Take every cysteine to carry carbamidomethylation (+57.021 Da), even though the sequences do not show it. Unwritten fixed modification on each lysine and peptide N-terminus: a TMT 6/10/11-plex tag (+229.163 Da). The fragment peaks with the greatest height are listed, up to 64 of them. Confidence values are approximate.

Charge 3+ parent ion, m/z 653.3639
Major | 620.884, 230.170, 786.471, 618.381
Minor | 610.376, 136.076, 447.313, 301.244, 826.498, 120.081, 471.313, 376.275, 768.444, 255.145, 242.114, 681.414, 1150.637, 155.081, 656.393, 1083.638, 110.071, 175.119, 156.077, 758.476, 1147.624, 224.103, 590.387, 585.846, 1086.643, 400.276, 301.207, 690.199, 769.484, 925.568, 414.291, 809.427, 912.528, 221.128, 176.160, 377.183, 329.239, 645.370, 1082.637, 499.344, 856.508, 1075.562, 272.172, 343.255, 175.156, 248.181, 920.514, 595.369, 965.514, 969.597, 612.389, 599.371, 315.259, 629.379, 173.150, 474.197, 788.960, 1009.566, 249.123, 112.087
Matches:
  ALGFPAPGSYSAYAK	almost certain
PTMs: only the fixed ones
Calculated mass: 1957.0715 Da
Intensity explained: 44%
Bonds covered: 11 of 14
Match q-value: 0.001
Neutral mass: 1957.070 Da
Order not shown by the fragments: P5-A6, G8-Y10
Peaks accounted for: 376.275: y1 +K; 447.313: y2 +A; 610.376: y3 +Y; 681.414: y4 +A; 768.444: y5 +S; 1075.562: y8 +GSY; 301.207: b1 +A; 414.291: b2 +L; 471.313: b3 +G; 618.381: b4 +F; 786.471: b6 +PA; 1009.566: b9-H2O; 590.387: a4; 758.476: a6; 224.103: int PGS-H2O; 242.114: int PGS; 120.081: Imm-F; 136.076: Imm-Y; 230.170: whole tag

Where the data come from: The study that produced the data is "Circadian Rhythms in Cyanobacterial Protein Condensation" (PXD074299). Sample source (organism): Synechococcus elongatus PCC 7942 = FACHB-805. Proteins were cut into peptides with trypsin. Which instrument and fragmentation? Orbitrap Fusion Lumos and HCD.